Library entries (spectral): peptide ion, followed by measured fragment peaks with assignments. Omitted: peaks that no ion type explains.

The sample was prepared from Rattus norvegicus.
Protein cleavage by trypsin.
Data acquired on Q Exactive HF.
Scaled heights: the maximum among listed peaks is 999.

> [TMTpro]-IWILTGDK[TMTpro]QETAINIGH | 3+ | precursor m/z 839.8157
110.071=909 "imm(H)"
156.077=999 "y1"
195.088=157 "y2-H2O"
213.098=741 "y2"
228.134=81 "int IN"
305.214=395 "whole tag"
326.182=136 "y3"
390.304=245 "a1"
418.299=737 "b1"
440.226=125 "y4"
717.463=600 "b3"
830.546=342 "b4"
931.593=157 "b5"
1103.644=156 "b7"
1535.945=221 "b8"
1664.004=119 "b9"
1793.045=154 "b10"
1876.080=98 "b11-H2O"
1894.097=291 "b11"
1947.125=130 "b12-H2O"
1965.132=365 "b12"
2192.260=225 "b14"
P(correct): 0.99

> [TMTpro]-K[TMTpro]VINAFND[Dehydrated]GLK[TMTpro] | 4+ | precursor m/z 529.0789
120.081=574 "imm(F)"
228.134=19 "int IN"
305.214=135 "whole tag"
451.320=818 "y1"
564.404=20 "y2"
621.426=21 "y3"
718.441=82 "y4"
737.516=178 "b1"
808.589=73 "a2"
832.483=125 "y5"
836.585=466 "b2"
921.674=46 "a3"
949.669=375 "b3"
1035.717=74 "a4"
1063.711=999 "b4"
1106.753=241 "a5"
1116.734=26 "b5-H2O"
1134.748=850 "b5"
1253.823=118 "a6"
1264.789=33 "b6-NH3"
1281.817=154 "b6"
1395.858=47 "b7"
P(correct): 0.90

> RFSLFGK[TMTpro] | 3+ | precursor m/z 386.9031
112.087=10 "imm(R-NH3)"
120.081=999 "imm(F)"
226.164=49 "y1 2+"
287.150=13 "b2-NH3"
304.177=33 "b2"
305.214=65 "whole tag"
363.214=53 "a3"
373.198=35 "b3-H2O"
374.182=14 "b3-NH3"
391.209=181 "b3"
451.320=105 "y1"
476.298=466 "a4"
486.282=16 "b4-H2O"
504.293=345 "b4"
508.341=380 "y2"
623.366=56 "a5"
651.361=20 "b5"
655.410=34 "y3"
P(correct): 0.98

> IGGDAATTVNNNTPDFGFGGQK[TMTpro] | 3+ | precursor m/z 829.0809
115.050=38 "int GG"
120.081=500 "imm(F)"
171.113=47 "b2"
177.102=72 "int FG-CO"
185.092=59 "int PD-CO"
205.097=61 "int FG"
213.087=237 "int PD"
229.093=76 "int NN"
230.077=47 "int GGD"
301.114=100 "int GGDA"
305.214=68 "whole tag"
343.136=33 "int NNN"
343.159=92 "b4"
360.155=81 "int PDF"
386.203=36 "a5"
414.199=45 "b5"
417.177=92 "int PDFG"
444.184=60 "int NNNT"
451.320=619 "y1"
485.236=70 "b6"
562.351=136 "y2-NH3"
564.244=33 "int PDFGF"
568.273=74 "b7-H2O"
579.378=183 "y2"
586.283=36 "b7"
619.373=58 "y3-NH3"
636.400=391 "y3"
669.318=76 "b8-H2O"
676.395=91 "y4-NH3"
693.422=999 "y4"
768.390=74 "b9-H2O"
840.490=268 "y5"
897.511=419 "y6"
1044.579=167 "y7"
1159.608=63 "y8"
1211.555=43 "b13-H2O"
1229.576=68 "b13"
1238.644=108 "y9-H2O"
1256.660=502 "y9"
1357.707=47 "y10"
P(correct): 0.99